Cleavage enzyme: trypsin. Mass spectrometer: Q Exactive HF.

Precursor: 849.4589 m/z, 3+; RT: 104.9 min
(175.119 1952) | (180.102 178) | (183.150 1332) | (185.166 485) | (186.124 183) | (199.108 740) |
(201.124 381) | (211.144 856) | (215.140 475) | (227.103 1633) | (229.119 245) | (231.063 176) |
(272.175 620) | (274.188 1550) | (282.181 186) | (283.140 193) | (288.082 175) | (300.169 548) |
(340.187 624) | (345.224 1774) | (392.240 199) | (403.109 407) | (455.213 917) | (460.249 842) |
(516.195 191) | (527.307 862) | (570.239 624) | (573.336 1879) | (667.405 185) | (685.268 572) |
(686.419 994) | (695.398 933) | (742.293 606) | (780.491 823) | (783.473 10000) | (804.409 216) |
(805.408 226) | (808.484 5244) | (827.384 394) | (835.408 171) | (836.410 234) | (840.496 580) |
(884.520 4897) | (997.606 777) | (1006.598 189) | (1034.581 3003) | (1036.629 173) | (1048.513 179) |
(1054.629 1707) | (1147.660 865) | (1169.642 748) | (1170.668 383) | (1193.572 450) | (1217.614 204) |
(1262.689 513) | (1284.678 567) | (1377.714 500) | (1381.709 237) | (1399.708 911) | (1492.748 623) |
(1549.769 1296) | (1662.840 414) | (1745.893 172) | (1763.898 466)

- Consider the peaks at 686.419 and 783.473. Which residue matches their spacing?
  The gap equals 97.054 and corresponds to proline (P), which has a residue mass of 97.053.

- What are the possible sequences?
  IWARPALPEIDDDGLTPILDAVR
Estimated confidence: secure

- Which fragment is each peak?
  175.119: y1
274.188: y2
345.224: y3
460.249: y4
573.336: y5
686.419: y6
783.473: y7
392.240: y7^2+
884.520: y8
997.606: y9
1054.629: y10
1169.642: y11
1284.678: y12
1399.708: y13
300.169: b2
527.307: b4
695.398: b6
808.484: b7
1034.581: b9
1147.660: b10
1262.689: b11
1377.714: b12
1492.748: b13
1549.769: b14
1662.840: b15
1763.898: b16
1381.709: y13-H2O
1745.893: b16-H2O
272.175: a2
667.405: a6
780.491: a7
183.150: internal LP-CO
199.108: internal TP
201.124: internal ID-CO
211.144: internal LP
215.140: internal LT
227.103: internal PE
229.119: internal ID
231.063: internal DD
282.181: internal PAL
288.082: internal DDG
340.187: internal LPE
403.109: internal DDDG
455.213: internal PEID
570.239: internal PEIDD
685.268: internal PEIDDD

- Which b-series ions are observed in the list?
  b2, b4, b6, b7, b9, b10, b11, b12, b13, b14, b15 and b16.

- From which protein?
  DUF262 domain-containing protein (PWF71_07480, A0AAJ5VE26, Microbacterium maritypicum), residues 532 to 554; the same sequence is also encoded elsewhere (other genes: 3).

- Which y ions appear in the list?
  y1, y2, y3, y4, y5, y6, y7, y8, y9, y10, y11, y12 and y13.

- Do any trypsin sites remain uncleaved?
  Zero missed sites.